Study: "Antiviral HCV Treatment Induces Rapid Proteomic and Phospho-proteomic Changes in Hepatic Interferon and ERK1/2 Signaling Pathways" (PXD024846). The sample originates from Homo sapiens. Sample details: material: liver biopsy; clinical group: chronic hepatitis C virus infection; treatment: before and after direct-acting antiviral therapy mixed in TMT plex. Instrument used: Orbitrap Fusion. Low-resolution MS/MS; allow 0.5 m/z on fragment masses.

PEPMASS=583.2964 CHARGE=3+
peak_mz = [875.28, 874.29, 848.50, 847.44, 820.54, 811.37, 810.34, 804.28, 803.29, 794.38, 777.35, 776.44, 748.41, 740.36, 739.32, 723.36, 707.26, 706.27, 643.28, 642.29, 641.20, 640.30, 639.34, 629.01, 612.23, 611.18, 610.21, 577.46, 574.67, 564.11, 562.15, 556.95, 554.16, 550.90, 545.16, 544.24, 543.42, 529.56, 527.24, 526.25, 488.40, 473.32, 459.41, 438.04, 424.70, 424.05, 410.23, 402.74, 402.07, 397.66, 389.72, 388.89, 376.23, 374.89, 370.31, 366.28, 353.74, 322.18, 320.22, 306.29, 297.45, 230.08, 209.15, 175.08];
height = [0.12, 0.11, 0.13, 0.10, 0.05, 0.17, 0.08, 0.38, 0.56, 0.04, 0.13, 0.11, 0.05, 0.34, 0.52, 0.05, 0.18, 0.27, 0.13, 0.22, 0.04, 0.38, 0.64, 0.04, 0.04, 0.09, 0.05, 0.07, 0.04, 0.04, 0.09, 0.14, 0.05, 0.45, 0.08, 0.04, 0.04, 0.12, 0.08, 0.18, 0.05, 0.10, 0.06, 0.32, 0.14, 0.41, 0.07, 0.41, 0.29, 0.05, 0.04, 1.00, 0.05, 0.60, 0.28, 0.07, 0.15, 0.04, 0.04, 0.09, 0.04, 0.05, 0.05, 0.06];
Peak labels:
- 175.08: y1 +R
- 706.27: y6
- 353.74: y6^2
- 803.29: y7 +P
- 402.07: y7^2
- 526.25: b3-H3PO4
- 639.34: b4-H3PO4
- 776.44: b5-H3PO4
- 388.89: b5-H3PO4^2
- 847.44: b6-H3PO4
- 438.04: y8^2 or b5^2
- 874.29: b5 or y8
- 550.90: precursor-H3PO4^3
- 527.24: b3-H3PO4 isotope
Peptide: [+229.1629]-VQS[+79.9663]LHAPPSSM[+15.9949]IR
P(correct): 0.99
Modifications: a TMT 6/10/11-plex tag on the N-terminus, phosphorylation on S3 and oxidation on M11; Formula: C69[13C]4H124N20[15N]O24PS; Monoisotopic mass: 1746.8691 Da; Mass error: -1.0 ppm; Share of listed intensity explained: 40%; Cleavages seen: 3 of 12; Species: Homo sapiens; Precursor neutral mass: 1746.867 Da; Residues the ladder does not order: V1-A6, P8-I12